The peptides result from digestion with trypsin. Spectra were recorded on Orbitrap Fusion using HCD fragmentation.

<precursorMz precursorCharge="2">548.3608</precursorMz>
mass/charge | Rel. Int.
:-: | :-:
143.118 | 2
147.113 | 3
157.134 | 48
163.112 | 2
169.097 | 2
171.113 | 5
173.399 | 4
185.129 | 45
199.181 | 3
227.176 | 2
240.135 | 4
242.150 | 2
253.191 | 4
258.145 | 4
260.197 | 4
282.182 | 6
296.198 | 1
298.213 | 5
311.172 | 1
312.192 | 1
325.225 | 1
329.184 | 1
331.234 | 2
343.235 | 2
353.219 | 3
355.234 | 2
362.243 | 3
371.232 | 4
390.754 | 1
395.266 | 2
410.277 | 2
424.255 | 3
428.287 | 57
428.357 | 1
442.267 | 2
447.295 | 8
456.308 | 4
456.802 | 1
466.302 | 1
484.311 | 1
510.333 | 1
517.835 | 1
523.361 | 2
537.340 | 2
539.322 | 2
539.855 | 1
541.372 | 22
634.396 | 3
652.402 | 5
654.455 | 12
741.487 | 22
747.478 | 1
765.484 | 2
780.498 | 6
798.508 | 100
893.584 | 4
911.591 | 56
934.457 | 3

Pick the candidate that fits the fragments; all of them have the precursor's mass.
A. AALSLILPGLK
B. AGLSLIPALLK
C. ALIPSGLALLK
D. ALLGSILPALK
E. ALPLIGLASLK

(D)

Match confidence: confident
Fragment matches:
143.118,LG-CO internal
147.113,y1
157.134,a2
169.097,PA internal
171.113,LG internal
185.129,b2
199.181,LL-CO internal
227.176,LL internal
240.135,LGS-H2O internal
258.145,LGS internal
260.197,y2
282.182,LPA internal
298.213,b3
331.234,y3
355.234,b4
362.243,y7-H2O++
371.232,LLGS internal
390.754,y8-H2O++
395.266,ILPA internal
410.277,y4-H2O
424.255,b5-H2O
428.287,y4
442.267,b5
447.295,y9-H2O++
537.340,b6-H2O
541.372,y5
654.455,y6
741.487,y7
747.478,b8-H2O
765.484,b8
780.498,y8-H2O
798.508,y8
893.584,y9-H2O
911.591,y9